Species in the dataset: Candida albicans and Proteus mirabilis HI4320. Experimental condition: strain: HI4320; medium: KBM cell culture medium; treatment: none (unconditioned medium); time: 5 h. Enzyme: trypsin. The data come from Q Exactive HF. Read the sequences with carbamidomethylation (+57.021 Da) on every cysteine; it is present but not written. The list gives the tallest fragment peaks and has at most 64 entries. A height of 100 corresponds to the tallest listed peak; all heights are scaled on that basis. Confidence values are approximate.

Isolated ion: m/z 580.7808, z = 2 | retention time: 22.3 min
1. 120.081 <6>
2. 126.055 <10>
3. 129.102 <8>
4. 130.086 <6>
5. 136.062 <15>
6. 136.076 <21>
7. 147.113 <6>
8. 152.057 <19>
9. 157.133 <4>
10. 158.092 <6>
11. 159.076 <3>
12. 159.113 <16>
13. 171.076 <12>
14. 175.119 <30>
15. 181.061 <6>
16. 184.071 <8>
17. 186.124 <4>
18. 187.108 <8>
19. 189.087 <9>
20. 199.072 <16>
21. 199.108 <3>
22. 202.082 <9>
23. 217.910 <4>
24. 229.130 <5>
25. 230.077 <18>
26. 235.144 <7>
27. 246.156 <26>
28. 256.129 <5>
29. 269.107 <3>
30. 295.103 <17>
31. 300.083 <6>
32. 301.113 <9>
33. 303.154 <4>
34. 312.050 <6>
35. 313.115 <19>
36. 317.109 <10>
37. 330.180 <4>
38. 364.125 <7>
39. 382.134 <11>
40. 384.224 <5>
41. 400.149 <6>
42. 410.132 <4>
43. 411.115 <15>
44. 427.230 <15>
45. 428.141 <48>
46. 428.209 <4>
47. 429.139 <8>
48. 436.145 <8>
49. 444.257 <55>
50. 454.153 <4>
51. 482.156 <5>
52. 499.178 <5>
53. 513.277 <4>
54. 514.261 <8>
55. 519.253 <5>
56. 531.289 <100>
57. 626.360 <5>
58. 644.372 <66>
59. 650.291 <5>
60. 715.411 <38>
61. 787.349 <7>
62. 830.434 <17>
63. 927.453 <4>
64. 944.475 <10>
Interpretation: ESNDALSPTAR
Match confidence: 0.99
Mods: none | Calculated mass: 1159.5469 Da | Precursor error: +0.1 ppm | Source protein: Dihydrolipoyllysine-residue succinyltransferase component of 2-oxoglutarate dehydrogenase complex (sucB, B4ESR0) | Taxon: Proteus mirabilis | Precursor neutral mass: 1159.547 Da | Residues the ladder does not order: E1-S2, P8-T9
Assigned peaks:
y5	531.29
y6	644.37
y4	444.26
b4-H2O	428.14
y7	715.41
y1	175.12
y2	246.16
b3-H2O	313.12
int ND	230.08
y8	830.43
b2-H2O	199.07
y4-NH3	427.23
y9	944.48
int SND	317.11
a2	189.09
int NDA	301.11
int SN	202.08
y5-NH3	514.26
int SN-H2O	184.07
y1-NH3	158.09
b5-H2O	499.18
y2-NH3	229.13
y6-H2O	626.36
y5-H2O	513.28
y3-NH3	330.18
y9-NH3	927.45
int PT	199.11